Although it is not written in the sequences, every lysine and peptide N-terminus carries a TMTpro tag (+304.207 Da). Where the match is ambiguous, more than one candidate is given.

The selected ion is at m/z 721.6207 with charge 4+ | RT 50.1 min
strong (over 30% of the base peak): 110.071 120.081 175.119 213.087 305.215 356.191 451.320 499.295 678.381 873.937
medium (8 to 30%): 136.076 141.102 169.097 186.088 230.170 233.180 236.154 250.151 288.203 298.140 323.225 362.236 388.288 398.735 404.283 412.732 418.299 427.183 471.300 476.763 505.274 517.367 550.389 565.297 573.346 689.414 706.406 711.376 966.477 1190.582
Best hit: GHPDLQGQPAEEIFESVGDRELR
Probability correct: 90%
Other possibilities: none
Mods: only the fixed ones
Chemical formula: C118[13C]7H196N34[15N]2O42
Theoretical neutral mass: 2882.4483 Da
Precursor error: +1.9 ppm
Intensity explained: 67%
Cleavages seen: 10 of 22
Protein: Protein ERGIC-53 (LMAN1, P49257)
Residues: 310-332
Species: Homo sapiens
Precursor neutral mass: 2882.454 Da
Residues whose order the peaks leave open: P3-D4, P9-D19, R20-E21
Interpreted peaks: 110.071 (imm(H)), 120.081 (imm(F)), 141.102 (int. PA-CO), 169.097 (int. PA), 175.119 (y1), 186.088 (int. QG), 213.087 (int. PD), 250.151 (b2^2), 288.203 (y2), 298.140 (int. PAE), 305.215 (intact tag), 356.191 (b4^2), 362.236 (b1), 412.732 (b5^2), 427.183 (int. PAEE), 471.300 (a2), 476.763 (b6^2), 499.295 (b2), 505.274 (b7^2), 573.346 (y4), 711.376 (b4), 873.937 (y15^2), 966.477 (y17^2), 1190.582 (y10-NH3)

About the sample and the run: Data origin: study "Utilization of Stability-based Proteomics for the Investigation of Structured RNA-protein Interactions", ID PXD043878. The sample material stems from Homo sapiens. The sample: strain: LNCaP; material: nuclear lysate. The digesting enzyme was trypsin. Instrument: Orbitrap Exploris 480; fragmentation: HCD.